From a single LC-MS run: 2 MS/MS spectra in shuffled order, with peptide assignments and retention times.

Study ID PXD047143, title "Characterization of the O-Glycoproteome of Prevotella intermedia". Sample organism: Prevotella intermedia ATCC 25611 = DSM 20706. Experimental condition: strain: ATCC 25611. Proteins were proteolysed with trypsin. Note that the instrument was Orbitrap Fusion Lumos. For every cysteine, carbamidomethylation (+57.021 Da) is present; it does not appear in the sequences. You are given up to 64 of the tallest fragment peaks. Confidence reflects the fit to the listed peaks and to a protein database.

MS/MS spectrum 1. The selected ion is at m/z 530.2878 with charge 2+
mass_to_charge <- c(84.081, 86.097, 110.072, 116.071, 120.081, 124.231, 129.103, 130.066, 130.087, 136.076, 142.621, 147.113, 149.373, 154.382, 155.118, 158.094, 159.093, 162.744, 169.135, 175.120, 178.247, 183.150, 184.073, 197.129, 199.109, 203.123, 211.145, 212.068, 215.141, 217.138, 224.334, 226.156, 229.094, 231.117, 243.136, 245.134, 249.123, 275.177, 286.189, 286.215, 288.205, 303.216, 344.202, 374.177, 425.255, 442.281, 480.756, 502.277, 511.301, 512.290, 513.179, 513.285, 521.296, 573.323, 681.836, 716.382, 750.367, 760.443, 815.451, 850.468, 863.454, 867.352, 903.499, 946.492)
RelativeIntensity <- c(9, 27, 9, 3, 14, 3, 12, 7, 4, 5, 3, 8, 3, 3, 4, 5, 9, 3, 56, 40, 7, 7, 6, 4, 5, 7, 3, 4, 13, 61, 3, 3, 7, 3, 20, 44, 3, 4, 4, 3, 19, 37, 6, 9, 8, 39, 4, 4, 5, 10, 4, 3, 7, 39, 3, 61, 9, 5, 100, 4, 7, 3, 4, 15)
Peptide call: LMVE[Methyl]MPGIR
Est. probability: 90%
Peak assignments:
ion	m/z
y7	815.451
a2	217.138
y6	716.382
b2	245.134
y1	175.120
y4	442.281
y5	573.323
L/I immonium	86.097
VE[Methyl] internal	243.136
y2	288.205
y8	946.492
VE[Methyl]-CO internal	215.141
MVE[Methyl] internal	374.177
y4-NH3	425.255
MV-CO internal	203.123
b3	344.202
y1-NH3	158.094
MV internal	231.117
tR = 43.2 min

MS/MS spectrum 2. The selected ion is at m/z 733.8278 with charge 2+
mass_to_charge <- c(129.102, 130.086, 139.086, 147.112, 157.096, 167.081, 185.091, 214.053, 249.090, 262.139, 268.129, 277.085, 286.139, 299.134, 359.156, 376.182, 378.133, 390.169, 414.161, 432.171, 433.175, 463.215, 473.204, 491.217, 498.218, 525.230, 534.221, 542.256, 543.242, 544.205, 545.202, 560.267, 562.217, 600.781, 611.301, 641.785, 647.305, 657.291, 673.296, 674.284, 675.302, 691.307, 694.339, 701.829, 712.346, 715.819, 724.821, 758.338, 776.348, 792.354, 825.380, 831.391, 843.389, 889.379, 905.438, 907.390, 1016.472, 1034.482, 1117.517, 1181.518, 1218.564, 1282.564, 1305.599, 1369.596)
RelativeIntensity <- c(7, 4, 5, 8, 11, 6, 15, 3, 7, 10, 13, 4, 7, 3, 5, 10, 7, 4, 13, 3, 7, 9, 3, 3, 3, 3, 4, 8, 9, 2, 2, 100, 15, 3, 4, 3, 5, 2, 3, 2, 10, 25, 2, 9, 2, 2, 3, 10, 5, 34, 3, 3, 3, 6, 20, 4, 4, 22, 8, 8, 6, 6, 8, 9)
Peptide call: PSTM[Oxidation]ELTMPSNDK
Est. probability: 99%
Peak assignments:
ion	m/z
y5	560.267
y7	792.354
y6	691.307
y9	1034.482
y8	905.438
b2	185.091
b5	562.217
PSND internal	414.161
b3-H2O	268.129
a2	157.096
b6	675.302
b7-H2O	758.338
y2	262.139
y3	376.182
y12	1369.596
y5-NH3	543.242
p-CH4SO++	701.829
y4	463.215
y12-CH4SO	1305.599
y10-CH4SO	1117.517
y5-H2O	542.256
y10	1181.518
y1	147.112
b4	433.175
TM[Oxidation]E internal	378.133
b3	286.139
y1-H2O	129.102
TM[Oxidation] internal	249.090
b2-H2O	167.081
y11-CH4SO	1218.564
b8-H2O	889.379
y11	1282.564
a6	647.305
b7	776.348
y3-NH3	359.156
b8	907.390
M[Oxidation]E internal	277.085
y9-H2O	1016.472
b6-CH4SO	611.301
a5	534.221
y1-NH3	130.086
M[Oxidation]EL internal	390.169
p-H2O++	724.821
y11++	641.785
TM[Oxidation]EL internal	491.217
b5-CH4SO	498.218
PSN internal	299.134
y6-H2O	673.296
b8-CH4SO	843.389
y6-NH3	674.284
b5-H2O	544.205
b7-CH4SO	712.346
b6-H2O	657.291
tR = 29.1 min